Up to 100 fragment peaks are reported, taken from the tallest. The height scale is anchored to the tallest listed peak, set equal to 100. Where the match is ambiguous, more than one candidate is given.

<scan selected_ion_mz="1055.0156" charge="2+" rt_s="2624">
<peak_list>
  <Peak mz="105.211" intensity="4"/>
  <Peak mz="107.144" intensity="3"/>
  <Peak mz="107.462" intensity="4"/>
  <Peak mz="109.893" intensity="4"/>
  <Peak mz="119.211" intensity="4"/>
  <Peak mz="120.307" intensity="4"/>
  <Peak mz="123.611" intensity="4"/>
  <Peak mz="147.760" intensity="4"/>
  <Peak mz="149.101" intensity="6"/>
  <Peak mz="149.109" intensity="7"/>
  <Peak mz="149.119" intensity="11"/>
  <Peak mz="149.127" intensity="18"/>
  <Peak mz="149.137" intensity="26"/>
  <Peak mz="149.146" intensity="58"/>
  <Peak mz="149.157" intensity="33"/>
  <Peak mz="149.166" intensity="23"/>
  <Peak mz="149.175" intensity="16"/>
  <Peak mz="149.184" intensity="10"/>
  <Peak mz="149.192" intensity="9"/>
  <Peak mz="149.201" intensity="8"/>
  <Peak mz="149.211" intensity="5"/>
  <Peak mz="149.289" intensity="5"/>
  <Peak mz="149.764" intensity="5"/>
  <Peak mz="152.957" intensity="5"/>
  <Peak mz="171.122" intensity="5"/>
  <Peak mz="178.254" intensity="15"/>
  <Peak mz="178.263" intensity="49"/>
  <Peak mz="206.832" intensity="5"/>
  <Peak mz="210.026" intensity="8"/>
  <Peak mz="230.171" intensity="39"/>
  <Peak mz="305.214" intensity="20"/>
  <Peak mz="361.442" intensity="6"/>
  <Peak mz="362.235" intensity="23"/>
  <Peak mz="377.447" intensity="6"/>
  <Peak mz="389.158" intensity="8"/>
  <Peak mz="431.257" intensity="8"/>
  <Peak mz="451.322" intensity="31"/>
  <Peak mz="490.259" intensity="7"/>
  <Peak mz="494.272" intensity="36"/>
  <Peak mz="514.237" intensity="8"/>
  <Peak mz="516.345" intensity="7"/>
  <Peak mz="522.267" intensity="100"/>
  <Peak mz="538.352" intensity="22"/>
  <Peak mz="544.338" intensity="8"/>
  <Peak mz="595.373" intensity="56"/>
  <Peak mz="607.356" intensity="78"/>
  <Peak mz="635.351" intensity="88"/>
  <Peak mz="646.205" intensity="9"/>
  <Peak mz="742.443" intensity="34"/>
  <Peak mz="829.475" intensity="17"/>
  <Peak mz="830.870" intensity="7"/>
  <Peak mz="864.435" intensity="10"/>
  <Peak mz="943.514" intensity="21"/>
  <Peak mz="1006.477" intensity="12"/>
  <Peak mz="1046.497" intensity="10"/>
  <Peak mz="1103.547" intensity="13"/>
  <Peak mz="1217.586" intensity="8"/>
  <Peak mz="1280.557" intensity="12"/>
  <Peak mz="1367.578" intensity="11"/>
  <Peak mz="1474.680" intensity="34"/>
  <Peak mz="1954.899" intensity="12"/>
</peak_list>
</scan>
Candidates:
  [TMTpro]-GC[Carbamidomethyl]LPC[Carbamidomethyl]NC[Carbamidomethyl]NSFGSK[TMTpro] (0.99)
Mods: a TMTpro tag on the N-terminus, carbamidomethylation on C2, carbamidomethylation on C5, carbamidomethylation on C7 and a TMTpro tag on K13; Elemental formula: C75[13C]14H143N21[15N]4O27S3; Calculated monoisotopic mass: 2108.0098 Da; Backbone bonds with an ion: 11 of 12; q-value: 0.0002; Precursor neutral mass: 2108.017 Da; Order taken from the database: P4-C5
Assignments: cleaved tag = 305.21; b1 = 362.24; y1 = 451.32; a2 = 494.27; b2 = 522.27; y2 = 538.35; y3 = 595.37; a3 = 607.36; b3 = 635.35; internal-PC[Carbamidomethyl]NC[Carbamidomethyl]N = 646.21; y4 = 742.44; y5 = 829.48; y6 = 943.51; b6 = 1006.48; precursor-NH3^2+ = 1046.50; y7 = 1103.55; y8 = 1217.59; b8 = 1280.56; b9 = 1367.58; y10 = 1474.68

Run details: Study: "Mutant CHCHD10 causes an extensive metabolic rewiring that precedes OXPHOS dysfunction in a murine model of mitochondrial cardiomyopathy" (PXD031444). Sample species: Mus musculus. Experimental condition: material: heart. Proteolytic enzyme: trypsin. Note that the data were acquired on Orbitrap Fusion Lumos with HCD fragmentation.